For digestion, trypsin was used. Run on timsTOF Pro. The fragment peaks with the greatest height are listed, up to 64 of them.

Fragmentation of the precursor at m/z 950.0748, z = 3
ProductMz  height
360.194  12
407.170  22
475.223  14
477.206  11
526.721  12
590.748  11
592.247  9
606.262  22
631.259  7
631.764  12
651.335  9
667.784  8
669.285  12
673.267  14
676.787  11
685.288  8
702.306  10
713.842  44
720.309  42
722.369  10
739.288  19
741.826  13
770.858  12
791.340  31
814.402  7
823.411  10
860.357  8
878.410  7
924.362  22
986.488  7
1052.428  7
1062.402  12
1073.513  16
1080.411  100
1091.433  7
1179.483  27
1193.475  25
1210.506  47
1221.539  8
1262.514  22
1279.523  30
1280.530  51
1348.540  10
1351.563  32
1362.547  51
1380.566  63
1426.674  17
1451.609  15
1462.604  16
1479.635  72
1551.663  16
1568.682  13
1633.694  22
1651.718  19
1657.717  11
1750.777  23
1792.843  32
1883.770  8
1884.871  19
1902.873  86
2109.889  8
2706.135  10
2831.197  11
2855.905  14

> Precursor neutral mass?
2847.203 Da, where the mass equals 3 times (m/z − 1.00728).

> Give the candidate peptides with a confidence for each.
VC(cam)FANM(ox)GQQGTSTVATVEC(cam)ANMDGAGR, 99%

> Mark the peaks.
1080.41: y10; 1479.64: b14-18; 1380.57: b13-18; 1280.53: y12; 1210.51: b11; 720.31: y7; 1351.56: y13; 791.34: y8; 1279.52: b12-18; 1179.48: y11; 1193.48: b11-17; 1750.78: b17-18; 606.26: y6; 407.17: b3; 924.36: b8; 1262.51: y12-18; 1651.72: b16-18; 739.29: b6; 1551.66: y15; 475.22: y5; 1568.68: b15; 631.76: y12-18^2; 1062.40: y10-18; 360.19: y4; 702.31: y7-18; 592.25: b5; 2109.89: y21; 1221.54: y24^2; 667.78: y13-17^2; 1052.43: b9; 1091.43: b10-18

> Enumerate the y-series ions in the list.
y4, y5, y6, y7, y8, y10, y11, y12, y13, y15, y21 and y24.

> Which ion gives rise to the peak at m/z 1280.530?
At m/z 1280.530: y12, corresponding to the last 12 residues (TVECANMDGAGR), charge 1+.